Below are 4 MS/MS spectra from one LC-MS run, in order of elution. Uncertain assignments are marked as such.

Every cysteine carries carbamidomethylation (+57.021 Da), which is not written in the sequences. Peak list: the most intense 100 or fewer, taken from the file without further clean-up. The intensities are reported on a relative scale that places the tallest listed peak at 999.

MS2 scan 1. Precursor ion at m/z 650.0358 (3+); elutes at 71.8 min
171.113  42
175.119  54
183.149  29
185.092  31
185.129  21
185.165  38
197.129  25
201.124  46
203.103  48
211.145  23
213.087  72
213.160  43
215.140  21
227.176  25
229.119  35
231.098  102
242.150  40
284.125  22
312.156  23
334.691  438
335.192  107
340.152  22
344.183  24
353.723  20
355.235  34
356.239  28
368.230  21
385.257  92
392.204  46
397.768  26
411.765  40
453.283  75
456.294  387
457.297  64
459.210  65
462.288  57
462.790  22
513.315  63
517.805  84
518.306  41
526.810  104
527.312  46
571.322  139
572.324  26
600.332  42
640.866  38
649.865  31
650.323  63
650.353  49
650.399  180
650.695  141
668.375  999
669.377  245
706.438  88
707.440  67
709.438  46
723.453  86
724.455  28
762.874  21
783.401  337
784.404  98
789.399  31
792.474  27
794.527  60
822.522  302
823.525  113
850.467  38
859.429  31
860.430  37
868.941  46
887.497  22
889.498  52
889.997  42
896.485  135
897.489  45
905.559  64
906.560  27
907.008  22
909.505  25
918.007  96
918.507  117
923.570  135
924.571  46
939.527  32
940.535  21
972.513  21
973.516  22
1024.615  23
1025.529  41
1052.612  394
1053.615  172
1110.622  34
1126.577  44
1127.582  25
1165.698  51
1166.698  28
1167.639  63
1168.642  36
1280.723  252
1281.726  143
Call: IGSVRPLVTELDPDAPIR
Match confidence: 0.99
Monoisotopic mass: 1947.0789 Da; Mass error: +3.4 ppm
Fragment assignments: 175.119 -> y1; 385.257 -> y3; 456.294 -> y4; 571.322 -> y5; 668.375 -> y6; 334.691 -> y6^2+; 783.401 -> y7; 392.204 -> y7^2+; 896.485 -> y8; 1025.529 -> y9; 1126.577 -> y10; 889.498 -> y16^2+; 918.007 -> y17^2+; 171.113 -> b2; 513.315 -> b5; 723.453 -> b7; 822.522 -> b8; 411.765 -> b8^2+; 923.570 -> b9; 462.288 -> b9^2+; 1052.612 -> b10; 526.810 -> b10^2+; 1165.698 -> b11; 1280.723 -> b12; 640.866 -> b12^2+; 887.497 -> b17^2+; 368.230 -> y3-NH3; 905.559 -> b9-H2O; 453.283 -> b9-H2O^2+; 517.805 -> b10-H2O^2+; 794.527 -> a8; 1024.615 -> a10; 183.149 -> internal PL-CO; 185.092 -> internal DP-CO; 185.165 -> internal LV-CO; 201.124 -> internal VT; 203.103 -> internal TE-CO; 211.145 -> internal PL; 213.087 -> internal DP; 213.160 -> internal LV; 229.119 -> internal LD; 231.098 -> internal TE; 284.125 -> internal PDA; 344.183 -> internal TEL; 459.210 -> internal TELD; 335.192 -> y6^2+ 13C; 457.297 -> y4 13C; 462.790 -> b9^2+ 13C; 518.306 -> b10-H2O^2+ 13C; 527.312 -> b10^2+ 13C; 572.324 -> y5 13C; 669.377 -> y6 13C; 724.455 -> b7 13C; 784.404 -> y7 13C; 823.525 -> b8 13C; 889.997 -> y16^2+ 13C; 897.489 -> y8 13C; 906.560 -> b9-H2O 13C; 918.507 -> y17^2+ 13C; 924.571 -> b9 13C; 1053.615 -> b10 13C; 1127.582 -> y10 13C; 1166.698 -> b11 13C; 1281.726 -> b12 13C

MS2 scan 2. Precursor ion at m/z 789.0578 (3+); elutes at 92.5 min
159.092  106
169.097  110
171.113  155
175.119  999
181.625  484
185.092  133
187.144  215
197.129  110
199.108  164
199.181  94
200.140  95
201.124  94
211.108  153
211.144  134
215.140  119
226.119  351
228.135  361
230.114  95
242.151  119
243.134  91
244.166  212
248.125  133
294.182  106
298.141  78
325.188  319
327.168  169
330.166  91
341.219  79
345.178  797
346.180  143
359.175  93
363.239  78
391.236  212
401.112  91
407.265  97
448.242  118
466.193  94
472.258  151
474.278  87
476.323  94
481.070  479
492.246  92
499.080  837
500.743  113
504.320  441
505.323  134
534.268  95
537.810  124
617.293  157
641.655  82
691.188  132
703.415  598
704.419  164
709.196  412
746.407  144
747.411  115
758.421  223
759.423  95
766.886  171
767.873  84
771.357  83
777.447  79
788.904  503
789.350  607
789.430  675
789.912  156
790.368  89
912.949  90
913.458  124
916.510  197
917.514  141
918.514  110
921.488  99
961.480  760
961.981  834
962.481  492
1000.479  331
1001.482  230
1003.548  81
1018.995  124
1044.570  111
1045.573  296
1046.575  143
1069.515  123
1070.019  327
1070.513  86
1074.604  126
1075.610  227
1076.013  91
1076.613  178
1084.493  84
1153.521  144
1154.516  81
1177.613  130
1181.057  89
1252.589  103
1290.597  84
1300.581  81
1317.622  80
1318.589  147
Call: VQTDPPSVPICDLYPNGVFPK with a sodium ion in place of a proton (+21.982 Da) (unlocalised)
Match confidence: 0.40
Close rivals: other - 0.60
Fragment assignments: 244.166 -> y2; 391.236 -> y3; 758.421 -> y7; 921.488 -> y8; 912.949 -> y16^2+; 961.480 -> y17^2+; 1018.995 -> y18^2+; 1069.515 -> y19^2+; 228.135 -> b2; 211.108 -> b2-NH3; 200.140 -> a2; 759.423 -> y7 13C; 913.458 -> y16^2+ 13C; 961.981 -> y17^2+ 13C; 962.481 -> y17^2+ 13C2

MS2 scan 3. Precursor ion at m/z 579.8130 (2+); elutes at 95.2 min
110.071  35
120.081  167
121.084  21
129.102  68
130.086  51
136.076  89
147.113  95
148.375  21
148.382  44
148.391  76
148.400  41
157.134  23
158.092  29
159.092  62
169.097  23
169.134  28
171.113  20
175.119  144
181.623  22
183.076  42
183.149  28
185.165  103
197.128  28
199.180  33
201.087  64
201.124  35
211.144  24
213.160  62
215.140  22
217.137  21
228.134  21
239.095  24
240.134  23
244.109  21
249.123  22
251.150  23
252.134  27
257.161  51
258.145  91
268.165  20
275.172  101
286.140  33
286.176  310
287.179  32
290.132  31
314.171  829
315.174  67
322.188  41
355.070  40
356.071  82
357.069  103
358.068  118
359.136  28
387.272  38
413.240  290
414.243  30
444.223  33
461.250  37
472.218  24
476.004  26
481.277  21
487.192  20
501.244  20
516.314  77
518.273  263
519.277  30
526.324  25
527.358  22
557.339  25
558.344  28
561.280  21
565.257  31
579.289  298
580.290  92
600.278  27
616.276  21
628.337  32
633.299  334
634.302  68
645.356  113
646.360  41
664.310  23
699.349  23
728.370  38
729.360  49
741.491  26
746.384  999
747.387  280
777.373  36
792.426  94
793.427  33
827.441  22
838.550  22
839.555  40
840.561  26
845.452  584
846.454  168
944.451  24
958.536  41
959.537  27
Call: [Formyl]-TALVLDGWQK
Match confidence: 0.85
Close rivals: other - 0.15
Monoisotopic mass: 1157.6081 Da; Mass error: +2.9 ppm
Fragment assignments: 147.113 -> y1; 275.172 -> y2; 461.250 -> y3; 518.273 -> y4; 633.299 -> y5; 746.384 -> y6; 845.452 -> y7; 958.536 -> y8; 201.087 -> b2; 314.171 -> b3; 413.240 -> b4; 526.324 -> b5; 129.102 -> y1-H2O; 130.086 -> y1-NH3; 257.161 -> y2-H2O; 258.145 -> y2-NH3; 444.223 -> y3-NH3; 501.244 -> y4-NH3; 616.276 -> y5-NH3; 728.370 -> y6-H2O; 729.360 -> y6-NH3; 827.441 -> y7-H2O; 183.076 -> b2-H2O; 286.176 -> a3; 185.165 -> internal LV-CO; 213.160 -> internal LV; 244.109 -> internal GW; 286.140 -> internal LDG; 359.136 -> internal DGW; 472.218 -> internal LDGW; 487.192 -> internal DGWQ; 159.092 -> imm. W; 287.179 -> a3 13C; 315.174 -> b3 13C; 414.243 -> b4 13C; 519.277 -> y4 13C; 634.302 -> y5 13C; 747.387 -> y6 13C; 846.454 -> y7 13C; 959.537 -> y8 13C

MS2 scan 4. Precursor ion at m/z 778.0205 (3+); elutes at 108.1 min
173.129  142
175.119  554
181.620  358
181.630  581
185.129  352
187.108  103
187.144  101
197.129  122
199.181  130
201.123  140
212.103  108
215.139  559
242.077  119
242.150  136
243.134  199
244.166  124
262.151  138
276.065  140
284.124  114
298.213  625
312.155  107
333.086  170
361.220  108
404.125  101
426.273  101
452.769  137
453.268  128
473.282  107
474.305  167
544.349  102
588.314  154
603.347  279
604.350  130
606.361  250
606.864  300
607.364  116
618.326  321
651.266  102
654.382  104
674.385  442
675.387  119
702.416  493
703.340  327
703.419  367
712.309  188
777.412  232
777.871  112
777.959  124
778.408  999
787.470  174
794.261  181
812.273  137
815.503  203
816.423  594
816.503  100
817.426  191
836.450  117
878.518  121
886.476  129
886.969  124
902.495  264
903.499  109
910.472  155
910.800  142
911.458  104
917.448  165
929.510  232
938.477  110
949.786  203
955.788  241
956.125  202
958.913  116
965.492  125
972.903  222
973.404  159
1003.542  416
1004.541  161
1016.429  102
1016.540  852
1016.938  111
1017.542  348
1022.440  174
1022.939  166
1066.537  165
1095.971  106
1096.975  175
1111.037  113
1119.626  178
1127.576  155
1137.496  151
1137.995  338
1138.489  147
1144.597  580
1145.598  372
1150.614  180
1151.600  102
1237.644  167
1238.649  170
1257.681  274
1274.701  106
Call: DCGAFTCPNASFTDLAEIVSR as its M+1 isotope
Match confidence: 0.99
Monoisotopic mass: 2330.0307 Da
Fragment assignments: 175.119 -> y1; 262.151 -> y2; 361.220 -> y3; 474.305 -> y4; 603.347 -> y5; 674.385 -> y6; 787.470 -> y7; 902.495 -> y8; 1003.542 -> y9; 1150.614 -> y10; 1237.644 -> y11; 276.065 -> b2; 333.086 -> b3; 404.125 -> b4; 812.273 -> b7; 794.261 -> b7-H2O; 604.350 -> y5 13C; 675.387 -> y6 13C; 903.499 -> y8 13C; 1004.541 -> y9 13C; 1238.649 -> y11 13C

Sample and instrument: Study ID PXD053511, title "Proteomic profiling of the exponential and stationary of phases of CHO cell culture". Source species: Cricetulus griseus. Recorded for this sample: strain: CHO-K1GS (non-antibody producing); material: cell pellet; medium: CD FortiCHO with 4 mM L-glutamine; treatment: cycloheximide before harvest; dose: 100 µg/ml for 5 min; time: 96 h (exponential phase). The proteins were cleaved with trypsin. Fragmentation was carried out by HCD, with Orbitrap Eclipse as the instrument.